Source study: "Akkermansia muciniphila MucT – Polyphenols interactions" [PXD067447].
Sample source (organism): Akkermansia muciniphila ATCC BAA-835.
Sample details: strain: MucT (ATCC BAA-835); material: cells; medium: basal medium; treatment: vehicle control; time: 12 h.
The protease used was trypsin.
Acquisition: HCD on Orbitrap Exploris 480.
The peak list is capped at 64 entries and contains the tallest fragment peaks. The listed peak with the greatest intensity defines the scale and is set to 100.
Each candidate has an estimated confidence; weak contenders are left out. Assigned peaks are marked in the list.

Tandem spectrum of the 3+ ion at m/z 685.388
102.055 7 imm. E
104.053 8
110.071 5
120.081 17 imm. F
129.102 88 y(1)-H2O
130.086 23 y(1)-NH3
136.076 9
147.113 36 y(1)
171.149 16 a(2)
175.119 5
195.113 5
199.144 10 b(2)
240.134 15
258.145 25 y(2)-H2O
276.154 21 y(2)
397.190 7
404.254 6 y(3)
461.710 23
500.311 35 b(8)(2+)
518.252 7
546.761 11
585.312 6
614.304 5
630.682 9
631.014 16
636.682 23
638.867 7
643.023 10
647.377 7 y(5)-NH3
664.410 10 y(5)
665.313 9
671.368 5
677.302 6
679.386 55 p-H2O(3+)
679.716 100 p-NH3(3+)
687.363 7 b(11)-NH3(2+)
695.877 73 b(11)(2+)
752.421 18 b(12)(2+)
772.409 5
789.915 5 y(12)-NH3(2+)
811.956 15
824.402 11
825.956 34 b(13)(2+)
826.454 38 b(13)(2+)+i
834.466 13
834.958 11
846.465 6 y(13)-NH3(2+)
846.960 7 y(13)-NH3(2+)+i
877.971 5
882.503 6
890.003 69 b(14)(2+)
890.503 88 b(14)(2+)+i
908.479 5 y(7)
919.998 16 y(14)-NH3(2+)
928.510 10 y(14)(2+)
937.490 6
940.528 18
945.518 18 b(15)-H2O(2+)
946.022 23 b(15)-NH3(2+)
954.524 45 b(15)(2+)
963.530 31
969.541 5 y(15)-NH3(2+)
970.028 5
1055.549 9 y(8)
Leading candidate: VVFIIRRDFEDIFKEK [0.99]
Mods: none
Formula: C97H152N24O25
Intensity explained: 75%
Backbone bonds with an ion: 8 of 15
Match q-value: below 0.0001
Source protein: Nucleotidyl transferase domain-containing protein (Amuc_0031, B2UL89)
Residues: 37-52
Observed mass: 2053.142 Da
Residues the ladder does not order: F3-D8, E10-D11